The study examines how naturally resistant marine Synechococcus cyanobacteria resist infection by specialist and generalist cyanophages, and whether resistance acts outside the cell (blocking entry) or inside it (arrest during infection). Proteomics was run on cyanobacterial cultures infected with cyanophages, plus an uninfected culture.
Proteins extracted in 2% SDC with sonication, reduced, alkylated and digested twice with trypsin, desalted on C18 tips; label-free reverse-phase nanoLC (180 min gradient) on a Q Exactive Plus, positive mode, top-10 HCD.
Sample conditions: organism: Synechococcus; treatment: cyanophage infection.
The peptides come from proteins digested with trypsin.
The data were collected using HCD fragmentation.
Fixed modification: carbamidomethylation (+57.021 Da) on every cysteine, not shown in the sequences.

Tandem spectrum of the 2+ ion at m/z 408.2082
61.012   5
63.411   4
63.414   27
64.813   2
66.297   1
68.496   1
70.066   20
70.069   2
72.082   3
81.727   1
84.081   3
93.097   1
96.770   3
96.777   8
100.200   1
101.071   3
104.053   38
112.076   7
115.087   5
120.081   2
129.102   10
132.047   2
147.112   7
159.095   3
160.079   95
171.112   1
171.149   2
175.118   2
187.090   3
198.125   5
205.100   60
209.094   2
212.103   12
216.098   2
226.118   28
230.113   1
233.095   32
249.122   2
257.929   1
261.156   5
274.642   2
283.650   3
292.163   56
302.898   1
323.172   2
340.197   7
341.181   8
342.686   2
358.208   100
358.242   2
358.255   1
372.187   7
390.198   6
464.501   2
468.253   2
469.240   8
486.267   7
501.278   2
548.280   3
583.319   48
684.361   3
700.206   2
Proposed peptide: MTPQPNK
Confidence in the match: near certain
Not ruled out: nothing close
Modifications: none; Elemental formula: C34H58N10O11S; Calculated mass: 814.4007 Da; Error: +1.4 ppm; Share of listed intensity explained: 69%; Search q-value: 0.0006; Residues the ladder does not order: none
Labelled peaks: 358.21 = y3; 205.10 = a2; 292.16 = y5²⁺; 583.32 = y5; 104.05 = Imm-M; 233.10 = b2; 226.12 = int(PQ); 70.07 = Imm-P; 212.10 = int(PN); 129.10 = y1-H2O; 469.24 = y4-NH3; 341.18 = y3-NH3; 486.27 = y4; 340.20 = y3-H2O; 147.11 = y1; 261.16 = y2; 198.13 = int(PQ-CO); 84.08 = Imm-K-NH3; 684.36 = y6; 101.07 = Imm-Q; 283.65 = y5-NH3²⁺; 468.25 = y4-H2O; 342.69 = y6²⁺; 323.17 = int(PQP)